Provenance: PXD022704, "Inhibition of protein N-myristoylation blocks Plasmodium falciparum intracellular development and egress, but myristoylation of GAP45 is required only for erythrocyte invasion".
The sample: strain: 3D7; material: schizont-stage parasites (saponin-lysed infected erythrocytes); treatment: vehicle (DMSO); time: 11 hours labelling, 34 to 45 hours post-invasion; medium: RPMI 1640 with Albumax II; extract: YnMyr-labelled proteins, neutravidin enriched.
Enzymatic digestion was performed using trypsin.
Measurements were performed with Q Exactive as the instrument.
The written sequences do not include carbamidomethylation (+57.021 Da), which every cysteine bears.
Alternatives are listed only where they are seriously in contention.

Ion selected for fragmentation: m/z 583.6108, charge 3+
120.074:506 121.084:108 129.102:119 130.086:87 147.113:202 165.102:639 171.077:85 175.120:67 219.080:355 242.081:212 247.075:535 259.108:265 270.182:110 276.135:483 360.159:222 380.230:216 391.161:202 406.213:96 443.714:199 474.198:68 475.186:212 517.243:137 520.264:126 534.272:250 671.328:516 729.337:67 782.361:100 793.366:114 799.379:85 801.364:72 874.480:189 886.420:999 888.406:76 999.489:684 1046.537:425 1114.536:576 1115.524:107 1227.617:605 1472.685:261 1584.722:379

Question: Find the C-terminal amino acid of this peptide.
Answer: It is lysine (K).

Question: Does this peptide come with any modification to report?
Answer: The answer is yes: deamidation on N6.

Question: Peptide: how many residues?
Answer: 14 residues.

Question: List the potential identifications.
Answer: FQDMLN(deam)ISQHQCVK (0.90)

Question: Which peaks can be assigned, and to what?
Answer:
y7: 886.420
y8: 999.489
y10: 1227.617
y9: 1114.536
int. DM: 247.075
y5: 671.328
b2: 276.135
int. DM-CO: 219.080
b2-NH3: 259.108
y4: 534.272
int. DML: 360.159
int. DMLN(deam): 475.186
y1: 147.113
b3: 391.161
y7 2+: 443.714
y4-NH3: 517.243
y1-H2O: 129.102
y6-NH3: 782.361
y3: 406.213
y1-NH3: 130.086
y6: 799.379
y13 2+: 801.364

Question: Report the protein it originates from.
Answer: Merozoite surface protein 1 (MSP1, Q8I0U8), residues 1602 to 1615.

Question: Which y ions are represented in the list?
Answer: y1, y3, y4, y5, y6, y7, y8, y9, y10 and y13.